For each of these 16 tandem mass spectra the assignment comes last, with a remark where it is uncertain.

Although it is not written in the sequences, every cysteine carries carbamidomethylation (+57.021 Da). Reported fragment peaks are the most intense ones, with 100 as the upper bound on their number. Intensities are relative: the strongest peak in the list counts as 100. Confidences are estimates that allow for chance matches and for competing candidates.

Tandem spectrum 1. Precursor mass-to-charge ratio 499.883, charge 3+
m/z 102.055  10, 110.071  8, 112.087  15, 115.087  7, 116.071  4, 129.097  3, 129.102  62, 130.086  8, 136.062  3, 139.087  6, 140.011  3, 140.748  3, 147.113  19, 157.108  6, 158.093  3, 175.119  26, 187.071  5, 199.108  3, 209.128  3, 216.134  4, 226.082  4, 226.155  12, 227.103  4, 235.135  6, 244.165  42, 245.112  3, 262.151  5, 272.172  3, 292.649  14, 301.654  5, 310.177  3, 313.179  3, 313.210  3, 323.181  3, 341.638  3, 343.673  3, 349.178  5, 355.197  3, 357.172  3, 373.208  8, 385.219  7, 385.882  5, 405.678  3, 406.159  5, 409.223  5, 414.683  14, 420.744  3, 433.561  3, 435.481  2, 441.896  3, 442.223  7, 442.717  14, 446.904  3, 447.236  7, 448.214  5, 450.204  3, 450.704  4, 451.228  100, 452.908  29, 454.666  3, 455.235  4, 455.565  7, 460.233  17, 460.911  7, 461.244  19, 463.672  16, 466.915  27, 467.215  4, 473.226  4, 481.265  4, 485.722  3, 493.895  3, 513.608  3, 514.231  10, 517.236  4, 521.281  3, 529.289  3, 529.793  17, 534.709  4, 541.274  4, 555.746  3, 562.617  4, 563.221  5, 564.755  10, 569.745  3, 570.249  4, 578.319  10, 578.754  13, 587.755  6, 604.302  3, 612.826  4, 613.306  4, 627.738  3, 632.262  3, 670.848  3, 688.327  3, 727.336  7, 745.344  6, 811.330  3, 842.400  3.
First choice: RRSS[Phospho]DEDAAGEPK 55%; alternatively RRS[Phospho]SDEDAAGEPK 45%
These differ only in where the modification sits.
Protein: DNA-directed RNA polymerase III subunit RPC3 (POLR3C, Q9BUI4) | Location: 202-214 | Taxon: Homo sapiens
Marked peaks, assuming the first: y1 = 147.113, y2 = 244.165, y3 = 373.208, b2 = 313.210, b2++ = 157.108, b5++ = 341.638, b6++ = 406.159, b7++ = 463.672, b9++ = 534.709, b10++ = 563.221, b11++ = 627.738, y1-H2O = 129.102, y1-NH3 = 130.086, y2-H2O = 226.155, y3-H2O = 355.197, b4-H3PO4++ = 235.135, b5-H3PO4++ = 292.649, b6-H3PO4++ = 357.172, b7-H3PO4++ = 414.683, b7-H2O++ = 454.666, b8-H3PO4++ = 450.204, b9-H3PO4++ = 485.722, b10-H3PO4++ = 514.231, b11-H3PO4++ = 578.754, Imm-E = 102.055, Imm-R-NH3 = 112.087

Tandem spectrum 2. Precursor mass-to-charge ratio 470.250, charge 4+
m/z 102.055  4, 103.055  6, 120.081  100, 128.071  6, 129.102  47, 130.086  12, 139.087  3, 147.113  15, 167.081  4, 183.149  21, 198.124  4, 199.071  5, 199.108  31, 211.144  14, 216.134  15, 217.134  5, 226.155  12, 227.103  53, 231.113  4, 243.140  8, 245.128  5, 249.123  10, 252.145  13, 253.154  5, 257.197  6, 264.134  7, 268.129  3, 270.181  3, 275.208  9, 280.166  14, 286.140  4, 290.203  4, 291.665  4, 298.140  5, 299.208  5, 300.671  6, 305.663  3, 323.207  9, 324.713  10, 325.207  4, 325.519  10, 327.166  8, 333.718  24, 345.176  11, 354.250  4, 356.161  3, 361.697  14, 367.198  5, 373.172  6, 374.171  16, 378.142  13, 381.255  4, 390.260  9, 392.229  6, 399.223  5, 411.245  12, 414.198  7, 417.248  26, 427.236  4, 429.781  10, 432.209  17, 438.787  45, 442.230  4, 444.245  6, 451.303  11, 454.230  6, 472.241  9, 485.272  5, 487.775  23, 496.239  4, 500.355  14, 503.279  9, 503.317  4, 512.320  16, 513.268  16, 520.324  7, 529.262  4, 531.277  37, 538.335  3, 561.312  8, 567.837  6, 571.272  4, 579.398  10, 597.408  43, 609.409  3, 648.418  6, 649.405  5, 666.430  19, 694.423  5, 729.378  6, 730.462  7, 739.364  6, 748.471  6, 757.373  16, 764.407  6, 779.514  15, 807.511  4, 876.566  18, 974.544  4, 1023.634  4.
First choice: SKESVPEFPLS[Phospho]PPKKK 99%
Explained intensity: 72% | Bond coverage: 11 of 15 | Protein: Stathmin (STMN1, P16949) | Location: 28-43 | Taxon: Homo sapiens
Marked peaks: y1 = 147.113, y2 = 275.208, y4 = 500.355, y5 = 597.408, y5++ = 299.208, y6 = 764.407, y8 = 974.544, y8++ = 487.775, y8+++ = 325.519, y9++ = 561.312, b2 = 216.134, b3 = 345.176, b4 = 432.209, b5 = 531.277, b7 = 757.373, y1-H2O = 129.102, y1-NH3 = 130.086, y2-H2O = 257.197, y6-H3PO4 = 666.430, y6-H3PO4++ = 333.718, y7-H3PO4 = 779.514, y7-H3PO4++ = 390.260, y8-H3PO4 = 876.566, y8-H3PO4++ = 438.787, y9-H3PO4 = 1023.634, y9-H3PO4++ = 512.320, b2-H2O = 198.124, b2-NH3 = 199.108, b3-H2O = 327.166, b4-H2O = 414.198, b5-H2O = 513.268, b6-H2O++ = 305.663, b7-H2O = 739.364, a5 = 503.279, a7 = 729.378, int PL-CO = 183.149, int PL = 211.144, int FP-CO = 217.134, int PK = 226.155, int PE = 227.103, int FP = 245.128, int PPK = 323.207, int PKK = 354.250, int PEF-H2O = 356.161, int PEF = 374.171, int PLS[Phospho] = 378.142, int KESV = 444.245, int PPKK = 451.303, Imm-E = 102.055, Imm-F = 120.081

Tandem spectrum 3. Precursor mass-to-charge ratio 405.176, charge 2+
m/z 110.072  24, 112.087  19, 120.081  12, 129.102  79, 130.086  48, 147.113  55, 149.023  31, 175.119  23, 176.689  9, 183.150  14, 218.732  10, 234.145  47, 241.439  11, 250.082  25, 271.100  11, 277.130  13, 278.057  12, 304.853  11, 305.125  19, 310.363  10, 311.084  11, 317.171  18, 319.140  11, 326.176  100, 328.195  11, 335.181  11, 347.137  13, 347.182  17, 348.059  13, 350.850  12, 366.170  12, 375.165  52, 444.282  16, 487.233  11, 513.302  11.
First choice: PPEAT[Phospho]SK 95%
Explained intensity: 31% | Bond coverage: 2 of 6
Marked peaks: y1 = 147.113, y2 = 234.145, y1-H2O = 129.102, y1-NH3 = 130.086, y3-H3PO4 = 317.171

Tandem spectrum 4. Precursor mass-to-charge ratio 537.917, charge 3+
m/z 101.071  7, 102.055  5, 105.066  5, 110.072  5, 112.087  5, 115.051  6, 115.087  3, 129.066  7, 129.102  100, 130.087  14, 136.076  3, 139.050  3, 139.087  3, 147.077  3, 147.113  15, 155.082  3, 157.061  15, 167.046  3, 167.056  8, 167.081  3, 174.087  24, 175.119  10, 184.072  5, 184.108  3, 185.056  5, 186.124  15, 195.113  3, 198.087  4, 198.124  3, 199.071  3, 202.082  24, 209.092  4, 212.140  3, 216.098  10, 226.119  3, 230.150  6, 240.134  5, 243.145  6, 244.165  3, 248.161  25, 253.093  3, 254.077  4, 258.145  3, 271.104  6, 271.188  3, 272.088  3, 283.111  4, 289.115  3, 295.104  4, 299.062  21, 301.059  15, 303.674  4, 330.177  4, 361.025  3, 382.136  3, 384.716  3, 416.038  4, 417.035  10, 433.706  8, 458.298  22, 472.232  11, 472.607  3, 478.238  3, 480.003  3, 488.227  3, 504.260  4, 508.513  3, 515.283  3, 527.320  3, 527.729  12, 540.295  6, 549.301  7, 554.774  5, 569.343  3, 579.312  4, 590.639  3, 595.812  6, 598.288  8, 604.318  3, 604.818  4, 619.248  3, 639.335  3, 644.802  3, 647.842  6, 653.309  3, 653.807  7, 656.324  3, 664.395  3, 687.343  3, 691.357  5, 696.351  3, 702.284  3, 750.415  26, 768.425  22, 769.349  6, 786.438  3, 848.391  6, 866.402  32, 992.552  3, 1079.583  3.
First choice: NSSQSGGKPGSS[Phospho]PITK 85%; alternatively NSSQSGGKPGS[Phospho]SPITK 10%
These differ only in where the modification sits.
Explained intensity: 51% | Bond coverage: 9 of 15 | Protein: Mediator of RNA polymerase II transcription subunit 1 (MED1, Q15648) | Location: 1145-1160 | Taxon: Homo sapiens
Marked peaks, assuming the first: y1 = 147.113, y2 = 248.161, y4 = 458.298, y7 = 769.349, y8 = 866.402, y8++ = 433.706, y11++ = 554.774, y12++ = 598.288, b2 = 202.082, b3 = 289.115, y1-H2O = 129.102, y1-NH3 = 130.087, y2-H2O = 230.150, y5-H3PO4 = 527.320, y8-H3PO4 = 768.425, y8-H2O = 848.391, y8-H3PO4++ = 384.716, y12-H3PO4++ = 549.301, y13-H2O++ = 653.309, y13-NH3++ = 653.807, b2-H2O = 184.072, b2-NH3 = 185.056, b3-H2O = 271.104, b3-NH3 = 272.088, a2 = 174.087, int GGK = 243.145, int SGGK = 330.177, int PGSS[Phospho]PI = 619.248, Imm-Q = 101.071

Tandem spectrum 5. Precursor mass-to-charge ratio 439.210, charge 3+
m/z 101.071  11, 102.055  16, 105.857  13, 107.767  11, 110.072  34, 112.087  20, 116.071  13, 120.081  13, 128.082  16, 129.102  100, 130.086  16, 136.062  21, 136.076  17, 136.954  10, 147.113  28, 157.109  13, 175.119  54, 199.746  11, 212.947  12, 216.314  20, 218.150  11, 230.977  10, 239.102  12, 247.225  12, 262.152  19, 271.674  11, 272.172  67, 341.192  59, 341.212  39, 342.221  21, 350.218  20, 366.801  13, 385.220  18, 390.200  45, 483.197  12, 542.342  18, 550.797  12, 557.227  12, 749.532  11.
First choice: unidentified

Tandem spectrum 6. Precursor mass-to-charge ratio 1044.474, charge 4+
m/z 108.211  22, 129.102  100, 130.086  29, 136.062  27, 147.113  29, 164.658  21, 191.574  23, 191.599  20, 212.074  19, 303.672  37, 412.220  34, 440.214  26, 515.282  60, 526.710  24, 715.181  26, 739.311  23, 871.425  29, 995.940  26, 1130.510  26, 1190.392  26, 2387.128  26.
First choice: unidentified

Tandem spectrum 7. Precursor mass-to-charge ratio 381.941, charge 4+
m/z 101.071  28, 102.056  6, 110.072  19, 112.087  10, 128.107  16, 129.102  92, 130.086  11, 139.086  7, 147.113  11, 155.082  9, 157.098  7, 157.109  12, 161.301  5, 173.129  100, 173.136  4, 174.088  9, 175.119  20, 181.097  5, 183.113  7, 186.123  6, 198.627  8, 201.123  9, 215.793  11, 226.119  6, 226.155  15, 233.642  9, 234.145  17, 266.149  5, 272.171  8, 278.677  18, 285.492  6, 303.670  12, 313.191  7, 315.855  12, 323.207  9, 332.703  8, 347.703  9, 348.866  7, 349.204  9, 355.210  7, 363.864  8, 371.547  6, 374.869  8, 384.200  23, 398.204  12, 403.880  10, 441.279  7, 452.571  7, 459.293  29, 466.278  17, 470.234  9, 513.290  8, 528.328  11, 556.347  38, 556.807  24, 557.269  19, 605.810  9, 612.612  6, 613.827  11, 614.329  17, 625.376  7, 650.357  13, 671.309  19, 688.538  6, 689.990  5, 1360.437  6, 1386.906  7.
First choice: TVNSTRET[Phospho]PPKSK 65%; alternatively TVNST[Phospho]RETPPKSK 25%; alternatively TVNS[Phospho]TRETPPKSK 5%
These differ only in where the modification sits.
Protein: Heterochromatin protein 1-binding protein 3 (HP1BP3, Q5SSJ5) | Location: 44-56 | Taxon: Homo sapiens
Marked peaks, assuming the first: y1 = 147.113, y2 = 234.145, y4 = 459.293, y5 = 556.347, y5++ = 278.677, y5+++ = 186.123, b2 = 201.123, y1-H2O = 129.102, y1-NH3 = 130.086, y4-H2O = 441.279, y9-H3PO4++ = 513.290, y10-H3PO4++ = 556.807, y11-H3PO4++ = 613.827, b2-H2O = 183.113, a2 = 173.129, int PKS = 313.191, int PPK = 323.207, Imm-E = 102.056, Imm-R-NH3 = 112.087

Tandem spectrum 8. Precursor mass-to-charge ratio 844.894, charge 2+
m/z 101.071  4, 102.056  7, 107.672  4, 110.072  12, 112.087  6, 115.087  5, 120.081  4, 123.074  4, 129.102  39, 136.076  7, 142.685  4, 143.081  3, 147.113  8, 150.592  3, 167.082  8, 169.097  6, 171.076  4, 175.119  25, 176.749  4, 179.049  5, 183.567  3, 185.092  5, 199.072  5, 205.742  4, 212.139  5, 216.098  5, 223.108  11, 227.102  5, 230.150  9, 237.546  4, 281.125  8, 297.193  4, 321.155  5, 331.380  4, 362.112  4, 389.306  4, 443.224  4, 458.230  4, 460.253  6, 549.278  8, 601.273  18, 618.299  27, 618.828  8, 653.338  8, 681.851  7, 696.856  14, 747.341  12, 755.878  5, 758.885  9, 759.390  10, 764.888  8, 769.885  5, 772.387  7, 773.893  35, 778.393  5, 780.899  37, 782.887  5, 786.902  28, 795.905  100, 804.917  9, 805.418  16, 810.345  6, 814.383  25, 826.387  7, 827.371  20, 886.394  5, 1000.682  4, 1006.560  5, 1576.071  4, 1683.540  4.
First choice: no reliable match

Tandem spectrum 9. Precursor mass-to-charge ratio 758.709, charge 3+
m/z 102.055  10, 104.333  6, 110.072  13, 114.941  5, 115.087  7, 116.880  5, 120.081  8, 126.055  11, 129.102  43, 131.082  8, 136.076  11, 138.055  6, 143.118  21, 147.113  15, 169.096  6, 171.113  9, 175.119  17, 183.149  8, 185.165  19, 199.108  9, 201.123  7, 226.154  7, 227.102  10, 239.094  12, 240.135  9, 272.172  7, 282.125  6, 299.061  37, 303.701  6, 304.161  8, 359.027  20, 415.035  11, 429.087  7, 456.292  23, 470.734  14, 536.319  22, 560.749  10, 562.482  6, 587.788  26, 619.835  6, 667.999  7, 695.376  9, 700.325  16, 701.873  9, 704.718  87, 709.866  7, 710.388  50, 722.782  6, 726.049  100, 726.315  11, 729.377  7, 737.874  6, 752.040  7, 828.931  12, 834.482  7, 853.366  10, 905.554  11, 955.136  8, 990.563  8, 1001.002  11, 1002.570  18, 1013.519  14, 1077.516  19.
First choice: no confident match

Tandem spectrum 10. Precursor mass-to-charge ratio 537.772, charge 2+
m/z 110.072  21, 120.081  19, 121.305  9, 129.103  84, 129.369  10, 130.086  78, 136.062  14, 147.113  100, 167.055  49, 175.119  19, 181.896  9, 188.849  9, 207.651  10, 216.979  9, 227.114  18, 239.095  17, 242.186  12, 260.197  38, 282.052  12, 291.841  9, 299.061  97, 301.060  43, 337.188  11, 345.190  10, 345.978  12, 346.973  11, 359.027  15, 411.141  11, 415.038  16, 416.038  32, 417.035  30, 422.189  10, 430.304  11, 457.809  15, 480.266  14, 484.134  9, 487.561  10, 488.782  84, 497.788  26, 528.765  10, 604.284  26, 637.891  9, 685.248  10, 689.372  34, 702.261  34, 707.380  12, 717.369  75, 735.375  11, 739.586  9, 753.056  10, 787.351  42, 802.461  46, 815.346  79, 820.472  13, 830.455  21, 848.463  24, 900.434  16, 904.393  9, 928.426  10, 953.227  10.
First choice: unassigned

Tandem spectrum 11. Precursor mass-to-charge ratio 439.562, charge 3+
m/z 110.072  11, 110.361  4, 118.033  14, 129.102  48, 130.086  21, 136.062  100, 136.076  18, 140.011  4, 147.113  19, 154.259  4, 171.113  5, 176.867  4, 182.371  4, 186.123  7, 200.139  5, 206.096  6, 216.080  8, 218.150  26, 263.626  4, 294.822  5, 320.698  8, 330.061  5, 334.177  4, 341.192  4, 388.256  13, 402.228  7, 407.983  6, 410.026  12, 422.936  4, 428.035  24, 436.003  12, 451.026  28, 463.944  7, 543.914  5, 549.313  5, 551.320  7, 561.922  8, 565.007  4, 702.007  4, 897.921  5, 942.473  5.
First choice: unknown

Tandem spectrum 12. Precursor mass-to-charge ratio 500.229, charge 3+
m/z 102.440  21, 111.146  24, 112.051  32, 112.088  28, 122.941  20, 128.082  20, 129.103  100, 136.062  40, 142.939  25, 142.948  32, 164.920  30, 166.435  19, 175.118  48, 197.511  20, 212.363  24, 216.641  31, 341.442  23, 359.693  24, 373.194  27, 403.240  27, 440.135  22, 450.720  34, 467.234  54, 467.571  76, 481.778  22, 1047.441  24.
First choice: unassigned

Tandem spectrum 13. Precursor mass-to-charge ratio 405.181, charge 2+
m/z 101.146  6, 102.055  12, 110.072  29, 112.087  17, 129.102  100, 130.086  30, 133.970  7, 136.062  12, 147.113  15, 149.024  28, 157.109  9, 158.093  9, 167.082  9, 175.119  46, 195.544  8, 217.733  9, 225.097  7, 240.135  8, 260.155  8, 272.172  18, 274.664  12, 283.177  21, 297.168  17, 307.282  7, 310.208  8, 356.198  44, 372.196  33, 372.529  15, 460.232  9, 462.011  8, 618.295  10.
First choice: no peptide assigned

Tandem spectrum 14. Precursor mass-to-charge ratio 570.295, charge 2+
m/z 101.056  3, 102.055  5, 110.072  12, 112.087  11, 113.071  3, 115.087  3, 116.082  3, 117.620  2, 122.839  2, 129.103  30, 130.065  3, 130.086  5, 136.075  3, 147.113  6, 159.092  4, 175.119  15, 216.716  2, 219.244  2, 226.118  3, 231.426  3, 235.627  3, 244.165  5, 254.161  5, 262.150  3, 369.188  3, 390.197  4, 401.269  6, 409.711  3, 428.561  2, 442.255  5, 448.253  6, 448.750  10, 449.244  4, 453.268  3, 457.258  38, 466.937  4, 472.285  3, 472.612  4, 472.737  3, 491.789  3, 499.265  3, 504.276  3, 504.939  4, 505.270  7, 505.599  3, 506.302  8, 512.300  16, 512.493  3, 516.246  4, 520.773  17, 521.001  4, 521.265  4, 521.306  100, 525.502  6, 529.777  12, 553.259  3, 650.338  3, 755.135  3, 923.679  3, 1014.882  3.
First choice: unassigned

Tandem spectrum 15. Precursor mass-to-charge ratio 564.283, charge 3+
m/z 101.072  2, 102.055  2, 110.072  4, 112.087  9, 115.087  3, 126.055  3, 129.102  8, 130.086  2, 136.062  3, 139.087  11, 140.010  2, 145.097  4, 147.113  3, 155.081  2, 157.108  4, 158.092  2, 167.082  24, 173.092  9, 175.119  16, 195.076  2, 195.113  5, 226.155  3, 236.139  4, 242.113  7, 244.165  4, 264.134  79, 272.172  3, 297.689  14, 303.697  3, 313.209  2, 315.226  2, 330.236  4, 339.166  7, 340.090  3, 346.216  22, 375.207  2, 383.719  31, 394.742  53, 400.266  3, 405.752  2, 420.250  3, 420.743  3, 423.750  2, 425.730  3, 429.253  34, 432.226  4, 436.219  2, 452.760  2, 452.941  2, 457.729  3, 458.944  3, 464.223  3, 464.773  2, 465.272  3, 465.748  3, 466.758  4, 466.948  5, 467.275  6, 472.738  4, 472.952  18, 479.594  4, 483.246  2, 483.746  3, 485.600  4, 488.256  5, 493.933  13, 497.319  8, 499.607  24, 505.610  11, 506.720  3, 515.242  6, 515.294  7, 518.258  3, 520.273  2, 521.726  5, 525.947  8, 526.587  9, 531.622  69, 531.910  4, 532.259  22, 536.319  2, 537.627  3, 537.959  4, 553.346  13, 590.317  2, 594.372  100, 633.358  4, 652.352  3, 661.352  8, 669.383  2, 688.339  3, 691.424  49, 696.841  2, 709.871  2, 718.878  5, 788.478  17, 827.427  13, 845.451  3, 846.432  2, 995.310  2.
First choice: no reliable match

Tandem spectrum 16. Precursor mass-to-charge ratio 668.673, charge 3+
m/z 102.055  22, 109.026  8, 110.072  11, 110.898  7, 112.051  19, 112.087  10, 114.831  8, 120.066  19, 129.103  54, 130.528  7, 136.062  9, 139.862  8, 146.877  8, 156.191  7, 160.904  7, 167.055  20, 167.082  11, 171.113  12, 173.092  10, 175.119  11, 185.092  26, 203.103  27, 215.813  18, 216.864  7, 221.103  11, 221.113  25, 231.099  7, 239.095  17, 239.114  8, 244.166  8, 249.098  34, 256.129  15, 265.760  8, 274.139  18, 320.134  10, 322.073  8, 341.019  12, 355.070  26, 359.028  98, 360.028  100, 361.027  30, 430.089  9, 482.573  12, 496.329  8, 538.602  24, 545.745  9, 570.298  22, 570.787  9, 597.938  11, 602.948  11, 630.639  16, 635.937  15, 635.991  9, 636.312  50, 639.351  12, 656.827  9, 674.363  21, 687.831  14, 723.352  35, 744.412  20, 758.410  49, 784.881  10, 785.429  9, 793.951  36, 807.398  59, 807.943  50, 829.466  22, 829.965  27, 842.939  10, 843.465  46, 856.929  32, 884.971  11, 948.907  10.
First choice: no peptide assigned

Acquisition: This one is from Homo sapiens. Which instrument? Q Exactive HF.